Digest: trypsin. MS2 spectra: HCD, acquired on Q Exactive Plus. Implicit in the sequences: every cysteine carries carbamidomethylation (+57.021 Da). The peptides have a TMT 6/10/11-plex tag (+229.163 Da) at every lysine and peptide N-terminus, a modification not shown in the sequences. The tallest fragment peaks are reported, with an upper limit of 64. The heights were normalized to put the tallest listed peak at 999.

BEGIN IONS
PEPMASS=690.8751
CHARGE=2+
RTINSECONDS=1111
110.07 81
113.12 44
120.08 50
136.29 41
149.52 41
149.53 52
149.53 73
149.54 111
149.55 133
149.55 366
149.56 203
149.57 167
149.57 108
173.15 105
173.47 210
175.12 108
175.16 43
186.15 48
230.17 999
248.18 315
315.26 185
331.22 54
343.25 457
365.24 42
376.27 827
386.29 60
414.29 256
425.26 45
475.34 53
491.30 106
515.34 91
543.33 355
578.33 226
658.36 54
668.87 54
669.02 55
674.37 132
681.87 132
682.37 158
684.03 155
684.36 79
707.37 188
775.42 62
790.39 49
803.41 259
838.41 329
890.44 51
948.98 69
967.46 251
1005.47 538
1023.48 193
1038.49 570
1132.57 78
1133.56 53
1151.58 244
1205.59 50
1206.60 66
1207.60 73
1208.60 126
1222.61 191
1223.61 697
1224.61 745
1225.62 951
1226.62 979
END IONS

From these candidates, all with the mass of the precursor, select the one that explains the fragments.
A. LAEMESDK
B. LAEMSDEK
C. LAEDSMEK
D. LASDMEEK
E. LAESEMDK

The peptide is LAEMESDK (A). Count the b and y ions that match: 14 for A, 10 for B, 9 for C, 6 for D and 10 for E.

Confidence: 99%
Peaks accounted for: intact tag (230.17); y1 (376.27); y7 (1038.49); b7 (1005.47); b1 (343.25); b3 (543.33); y5 (838.41); b5 (803.41); b2 (414.29); y6 (967.46); y3 (578.33); y4 (707.37); a1 (315.26); precursor-NH3^2+ (682.37); b4 (674.37); precursor-H2O^2+ (681.87); y2 (491.30); a3 (515.34); a5 (775.42); a2 (386.29); b6 (890.44)